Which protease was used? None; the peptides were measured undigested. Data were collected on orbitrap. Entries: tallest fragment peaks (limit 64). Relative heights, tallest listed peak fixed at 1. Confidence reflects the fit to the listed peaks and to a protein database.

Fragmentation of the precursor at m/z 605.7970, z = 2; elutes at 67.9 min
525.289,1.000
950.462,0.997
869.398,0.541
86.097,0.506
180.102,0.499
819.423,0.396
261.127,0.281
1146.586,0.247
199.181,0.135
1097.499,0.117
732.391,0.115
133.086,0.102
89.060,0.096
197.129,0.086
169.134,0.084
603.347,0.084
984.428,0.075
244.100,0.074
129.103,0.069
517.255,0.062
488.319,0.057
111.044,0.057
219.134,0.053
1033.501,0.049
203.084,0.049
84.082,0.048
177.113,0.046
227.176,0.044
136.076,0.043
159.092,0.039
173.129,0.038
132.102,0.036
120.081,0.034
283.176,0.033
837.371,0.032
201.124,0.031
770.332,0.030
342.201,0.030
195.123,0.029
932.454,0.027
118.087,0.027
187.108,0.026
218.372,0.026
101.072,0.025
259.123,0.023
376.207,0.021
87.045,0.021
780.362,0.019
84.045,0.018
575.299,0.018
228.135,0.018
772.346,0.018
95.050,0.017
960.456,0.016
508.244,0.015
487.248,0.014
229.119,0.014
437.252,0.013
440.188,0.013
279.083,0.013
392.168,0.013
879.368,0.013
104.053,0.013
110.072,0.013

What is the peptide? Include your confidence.
LM[+15.9949]MSEDRISL, 0.99

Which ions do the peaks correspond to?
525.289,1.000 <?>
950.462,0.997 <y8>
869.398,0.541 <?>
86.097,0.506 <imm. L/I>
180.102,0.499 <?>
819.423,0.396 <y7>
261.127,0.281 <b2>
1146.586,0.247 <?>
199.181,0.135 <?>
1097.499,0.117 <y9>
732.391,0.115 <y6>
133.086,0.102 <?>
89.060,0.096 <?>
197.129,0.086 <b2-CH4SO>
169.134,0.084 <?>
603.347,0.084 <y5>
984.428,0.075 <?>
244.100,0.074 <?>
129.103,0.069 <?>
517.255,0.062 <?>
488.319,0.057 <y4>
111.044,0.057 <?>
219.134,0.053 <y2>
1033.501,0.049 <y9-CH4SO>
203.084,0.049 <?>
84.082,0.048 <?>
177.113,0.046 <?>
227.176,0.044 <?>
136.076,0.043 <?>
159.092,0.039 <?>
173.129,0.038 <?>
132.102,0.036 <y1>
120.081,0.034 <?>
283.176,0.033 <?>
837.371,0.032 <?>
201.124,0.031 <y2-H2O>
770.332,0.030 <?>
342.201,0.030 <?>
195.123,0.029 <?>
932.454,0.027 <y8-H2O>
118.087,0.027 <?>
187.108,0.026 <?>
218.372,0.026 <?>
101.072,0.025 <?>
259.123,0.023 <?>
376.207,0.021 <?>
87.045,0.021 <?>
780.362,0.019 <?>
84.045,0.018 <imm. E-H2O>
575.299,0.018 <?>
228.135,0.018 <?>
772.346,0.018 <?>
95.050,0.017 <?>
960.456,0.016 <?>
508.244,0.015 <?>
487.248,0.014 <?>
229.119,0.014 <?>
437.252,0.013 <?>
440.188,0.013 <b7^2>
279.083,0.013 <int. M[+15.9949]M>
392.168,0.013 <b3>
879.368,0.013 <b7>
104.053,0.013 <imm. M>
110.072,0.013 <?>

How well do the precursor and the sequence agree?
The error is +5.0 ppm relative to the theoretical m/z of 605.7939.